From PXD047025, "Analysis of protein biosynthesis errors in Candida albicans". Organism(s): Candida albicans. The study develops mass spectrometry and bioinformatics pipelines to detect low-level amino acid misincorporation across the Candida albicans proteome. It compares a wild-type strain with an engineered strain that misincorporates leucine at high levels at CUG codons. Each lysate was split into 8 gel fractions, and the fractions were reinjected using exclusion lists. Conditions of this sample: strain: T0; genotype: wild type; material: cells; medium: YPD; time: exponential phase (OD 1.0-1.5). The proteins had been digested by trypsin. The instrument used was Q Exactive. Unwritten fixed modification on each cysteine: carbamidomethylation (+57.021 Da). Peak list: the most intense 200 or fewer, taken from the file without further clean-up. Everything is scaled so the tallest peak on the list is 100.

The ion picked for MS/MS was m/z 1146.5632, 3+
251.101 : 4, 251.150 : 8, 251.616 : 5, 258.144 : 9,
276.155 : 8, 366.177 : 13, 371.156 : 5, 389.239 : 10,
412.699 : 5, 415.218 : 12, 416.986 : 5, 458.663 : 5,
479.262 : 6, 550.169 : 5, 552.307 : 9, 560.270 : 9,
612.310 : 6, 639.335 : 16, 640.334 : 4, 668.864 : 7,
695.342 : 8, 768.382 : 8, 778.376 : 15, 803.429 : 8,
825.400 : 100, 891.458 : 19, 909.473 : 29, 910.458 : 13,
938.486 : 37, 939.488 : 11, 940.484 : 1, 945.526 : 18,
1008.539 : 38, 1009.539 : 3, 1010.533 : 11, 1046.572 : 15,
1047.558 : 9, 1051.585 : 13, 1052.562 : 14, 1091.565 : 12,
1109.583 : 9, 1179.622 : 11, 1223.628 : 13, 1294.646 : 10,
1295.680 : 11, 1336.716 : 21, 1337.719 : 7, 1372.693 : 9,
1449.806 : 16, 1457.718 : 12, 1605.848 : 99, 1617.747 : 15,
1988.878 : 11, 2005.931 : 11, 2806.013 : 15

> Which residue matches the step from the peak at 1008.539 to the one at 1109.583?
The peaks are 101.044 apart, matching threonine (T) with residue mass 101.048.

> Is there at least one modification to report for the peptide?
Modifications to report: none.

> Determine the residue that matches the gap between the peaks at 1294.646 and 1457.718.
Subtraction gives 163.072, which matches the residue mass of tyrosine (Y) (163.063).

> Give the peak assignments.
y7: 825.40
b9: 1008.54
y8: 938.49
b8: 909.47
b12: 1336.72
b8-H2O: 891.46
y5: 639.34
b13: 1449.81
b7-H2O: 778.38
y13: 1617.75
b3: 366.18
b11: 1223.63
y12: 1457.72
b10-H2O: 1091.57
y16: 1988.88
y10: 1179.62
y8 isotope: 939.49
y11: 1294.65
y3: 389.24
y2-H2O: 258.14
y4: 552.31
b10: 1109.58
y6: 768.38
b6: 695.34
b2: 251.15
y2: 276.16
b12 isotope: 1337.72
b12++: 668.86
b11++: 612.31
b4: 479.26
int SY: 251.10
y5 isotope: 640.33
b9 isotope: 1009.54
y8 2nd isotope: 940.48

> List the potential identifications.
IHDITDTLVTNLIDQQCYDQLIGESYIEK
Match probability: 99%

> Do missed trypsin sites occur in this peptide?
Zero.